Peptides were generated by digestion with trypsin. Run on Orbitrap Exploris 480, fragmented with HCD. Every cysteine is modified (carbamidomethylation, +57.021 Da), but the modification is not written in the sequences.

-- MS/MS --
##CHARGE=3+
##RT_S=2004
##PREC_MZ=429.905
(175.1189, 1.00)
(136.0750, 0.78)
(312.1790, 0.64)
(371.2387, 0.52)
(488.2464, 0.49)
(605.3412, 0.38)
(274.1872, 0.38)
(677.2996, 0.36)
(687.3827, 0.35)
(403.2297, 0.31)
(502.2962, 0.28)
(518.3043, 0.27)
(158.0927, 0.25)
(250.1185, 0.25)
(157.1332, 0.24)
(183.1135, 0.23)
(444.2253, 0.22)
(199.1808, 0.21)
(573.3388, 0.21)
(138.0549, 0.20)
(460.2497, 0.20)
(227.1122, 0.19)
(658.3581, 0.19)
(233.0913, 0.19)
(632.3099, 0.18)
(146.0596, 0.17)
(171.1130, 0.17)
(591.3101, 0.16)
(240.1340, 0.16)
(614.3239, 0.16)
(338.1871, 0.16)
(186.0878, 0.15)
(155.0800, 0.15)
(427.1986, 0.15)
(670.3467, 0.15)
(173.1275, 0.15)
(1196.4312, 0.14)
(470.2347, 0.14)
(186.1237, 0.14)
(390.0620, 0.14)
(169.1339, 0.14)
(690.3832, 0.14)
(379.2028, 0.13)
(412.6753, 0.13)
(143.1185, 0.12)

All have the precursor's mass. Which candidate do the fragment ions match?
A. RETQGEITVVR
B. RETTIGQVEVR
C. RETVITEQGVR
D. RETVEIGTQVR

B (RETTIGQVEVR). Totals of matched b and y ions: 2 for A, 7 for B, 2 for C and 2 for D.

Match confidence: very high, 99%
Assignments: 158.0927 y1-NH3, 175.1189 y1, 274.1872 y2, 403.2297 y3, 460.2497 a4, 470.2347 b4-H2O, 488.2464 b4, 502.2962 y4, 658.3581 b6, 670.3467 y6-NH3, 687.3827 y6